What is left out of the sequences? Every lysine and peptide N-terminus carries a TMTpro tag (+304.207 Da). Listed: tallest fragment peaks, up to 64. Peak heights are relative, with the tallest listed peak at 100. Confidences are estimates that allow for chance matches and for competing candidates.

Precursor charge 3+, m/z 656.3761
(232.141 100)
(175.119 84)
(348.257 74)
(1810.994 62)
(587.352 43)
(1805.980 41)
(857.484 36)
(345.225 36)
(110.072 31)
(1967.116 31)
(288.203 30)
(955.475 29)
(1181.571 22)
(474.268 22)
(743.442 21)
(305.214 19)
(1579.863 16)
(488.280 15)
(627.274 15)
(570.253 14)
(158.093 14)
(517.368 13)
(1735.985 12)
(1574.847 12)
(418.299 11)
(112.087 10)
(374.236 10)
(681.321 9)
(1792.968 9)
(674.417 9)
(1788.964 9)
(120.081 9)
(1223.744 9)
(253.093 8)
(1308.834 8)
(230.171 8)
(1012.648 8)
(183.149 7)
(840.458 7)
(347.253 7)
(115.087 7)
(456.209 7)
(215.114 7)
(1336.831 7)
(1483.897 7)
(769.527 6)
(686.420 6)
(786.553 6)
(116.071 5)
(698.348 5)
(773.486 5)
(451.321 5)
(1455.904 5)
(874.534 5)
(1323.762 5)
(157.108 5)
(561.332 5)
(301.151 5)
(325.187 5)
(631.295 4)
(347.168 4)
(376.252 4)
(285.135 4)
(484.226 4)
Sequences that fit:
1. IVIRPEPNLFHDGR, probability 0.99
Monoisotopic mass: 1966.1073 Da
Explained intensity: 45%
Backbone bonds with an ion: 10 of 13
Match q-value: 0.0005
From protein: Laminin subunit alpha-2 (LAMA2, P24043)
Position in protein: 2609-2622
Measured neutral mass: 1966.106 Da
Order not fixed by the main ion series: I3-R4, P5-E6, P7-N8
What each peak is:
| m/z | ion |
|---|---|
| 110.072 | imm H |
| 112.087 | imm R-NH3 |
| 120.081 | imm F |
| 157.108 | y1-H2O |
| 158.093 | y1-NH3 |
| 175.119 | y1 |
| 215.114 | y2-NH3 |
| 232.141 | y2 |
| 305.214 | intact tag |
| 325.187 | int PNL |
| 347.168 | y3 |
| 418.299 | b1 |
| 484.226 | y4 |
| 517.368 | b2 |
| 631.295 | y5 |
| 698.348 | int PEPNLF |
| 769.527 | b4-NH3 |
| 786.553 | b4 |
| 955.475 | y8 |
| 1012.648 | b6 |
| 1181.571 | y10 |
| 1223.744 | b8 |
| 1308.834 | a9 |
| 1336.831 | b9 |
| 1455.904 | a10 |
| 1483.897 | b10 |
| 1735.985 | b12 |
| 1967.116 | precursor |

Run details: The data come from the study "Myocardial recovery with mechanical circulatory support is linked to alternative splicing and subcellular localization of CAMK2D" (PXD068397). Organism of origin: Homo sapiens. Proteolysis was carried out with trypsin. Note that the instrument was Q Exactive HF-X. Processing: isotope clusters collapsed and converted to charge 1; other peaks left as measured.